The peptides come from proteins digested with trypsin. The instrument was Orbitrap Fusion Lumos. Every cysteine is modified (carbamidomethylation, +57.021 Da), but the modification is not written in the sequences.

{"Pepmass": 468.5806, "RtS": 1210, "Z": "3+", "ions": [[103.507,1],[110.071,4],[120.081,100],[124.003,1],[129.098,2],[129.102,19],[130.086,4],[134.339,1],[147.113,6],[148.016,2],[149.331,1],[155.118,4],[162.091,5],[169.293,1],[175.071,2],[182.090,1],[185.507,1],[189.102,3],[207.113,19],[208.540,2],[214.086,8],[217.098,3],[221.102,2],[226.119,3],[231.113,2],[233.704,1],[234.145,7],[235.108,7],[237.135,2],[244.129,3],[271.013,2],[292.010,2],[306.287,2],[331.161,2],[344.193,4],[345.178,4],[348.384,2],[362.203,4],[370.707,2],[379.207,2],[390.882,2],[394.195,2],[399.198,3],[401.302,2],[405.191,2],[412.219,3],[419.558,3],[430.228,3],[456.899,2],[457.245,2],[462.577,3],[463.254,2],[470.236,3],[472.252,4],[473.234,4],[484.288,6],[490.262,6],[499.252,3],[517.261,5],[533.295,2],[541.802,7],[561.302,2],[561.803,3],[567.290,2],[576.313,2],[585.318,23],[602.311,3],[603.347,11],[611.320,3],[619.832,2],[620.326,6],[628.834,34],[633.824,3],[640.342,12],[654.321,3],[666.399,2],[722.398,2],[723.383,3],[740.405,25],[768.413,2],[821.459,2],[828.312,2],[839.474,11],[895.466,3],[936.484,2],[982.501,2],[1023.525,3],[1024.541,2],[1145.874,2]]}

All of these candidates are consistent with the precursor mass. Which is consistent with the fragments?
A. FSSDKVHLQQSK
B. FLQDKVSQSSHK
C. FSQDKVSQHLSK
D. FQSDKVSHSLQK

A. Matched b and y ions per candidate: 13 for A, 3 for B, 6 for C and 2 for D.

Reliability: firm, 99%
Ions assigned: y1 147.113 | y2 234.145 | y3 362.203 | y4 490.262 | y5 603.347 | y6 740.405 | y6++ 370.707 | y7 839.474 | y8++ 484.288 | y9++ 541.802 | y10++ 585.318 | y11++ 628.834 | y11+++ 419.558 | b2 235.108 | y1-H2O 129.102 | y1-NH3 130.086 | y3-H2O 344.193 | y3-NH3 345.178 | y4-H2O 472.252 | y4-NH3 473.234 | y6-H2O 722.398 | y6-NH3 723.383 | y7-H2O 821.459 | y10-H2O++ 576.313 | y11-H2O++ 619.832 | y11-NH3++ 620.326 | b2-H2O 217.098 | a2 207.113 | parent-H2O+++ 462.577 | int. SS 175.071 | int. VH 237.135 | int. DK 244.129 | int. SDK 331.161 | int. HLQ 379.207 | int. SDKV 430.228 | imm(H) 110.071 | imm(F) 120.081